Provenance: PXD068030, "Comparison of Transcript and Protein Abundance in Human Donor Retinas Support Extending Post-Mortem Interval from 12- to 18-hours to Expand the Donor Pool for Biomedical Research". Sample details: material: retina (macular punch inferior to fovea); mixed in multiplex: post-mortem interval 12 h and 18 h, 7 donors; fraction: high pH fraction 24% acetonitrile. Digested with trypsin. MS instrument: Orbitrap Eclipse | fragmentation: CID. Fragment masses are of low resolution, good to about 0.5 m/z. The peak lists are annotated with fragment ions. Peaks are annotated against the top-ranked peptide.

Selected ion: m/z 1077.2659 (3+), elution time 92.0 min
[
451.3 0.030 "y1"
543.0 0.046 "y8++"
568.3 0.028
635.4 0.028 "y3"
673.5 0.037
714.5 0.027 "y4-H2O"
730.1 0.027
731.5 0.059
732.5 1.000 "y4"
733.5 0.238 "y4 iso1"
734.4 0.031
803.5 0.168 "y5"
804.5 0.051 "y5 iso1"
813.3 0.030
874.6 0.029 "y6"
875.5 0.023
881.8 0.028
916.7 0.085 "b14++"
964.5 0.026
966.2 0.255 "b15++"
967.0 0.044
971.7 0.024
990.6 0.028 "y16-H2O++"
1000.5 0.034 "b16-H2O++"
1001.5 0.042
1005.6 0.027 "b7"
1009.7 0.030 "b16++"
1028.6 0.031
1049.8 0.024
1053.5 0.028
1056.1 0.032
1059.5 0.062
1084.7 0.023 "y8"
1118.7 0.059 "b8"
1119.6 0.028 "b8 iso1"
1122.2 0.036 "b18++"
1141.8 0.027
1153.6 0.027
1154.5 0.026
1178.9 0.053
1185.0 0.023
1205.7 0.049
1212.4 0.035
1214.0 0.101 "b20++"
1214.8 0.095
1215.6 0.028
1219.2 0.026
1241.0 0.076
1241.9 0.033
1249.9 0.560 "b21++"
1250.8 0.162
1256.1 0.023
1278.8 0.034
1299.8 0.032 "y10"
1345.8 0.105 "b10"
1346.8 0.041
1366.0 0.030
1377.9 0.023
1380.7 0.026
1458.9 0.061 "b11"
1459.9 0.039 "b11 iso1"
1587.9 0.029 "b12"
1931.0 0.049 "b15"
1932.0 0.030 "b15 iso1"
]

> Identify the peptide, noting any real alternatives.
[+304.2071]-VASSVEQLNIIEDEVSQPLAAPPSK[+304.2071] - 99%

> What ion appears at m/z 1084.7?
The ion y8 gives the peak at m/z 1084.7; it corresponds to the last 8 residues (PLAAPPSK), charge 1+.

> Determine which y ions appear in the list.
y1, y3, y4, y5, y6, y8 and y10.

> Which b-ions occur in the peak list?
b7, b8, b10, b11, b12, b14, b15, b16, b18, b20 and b21.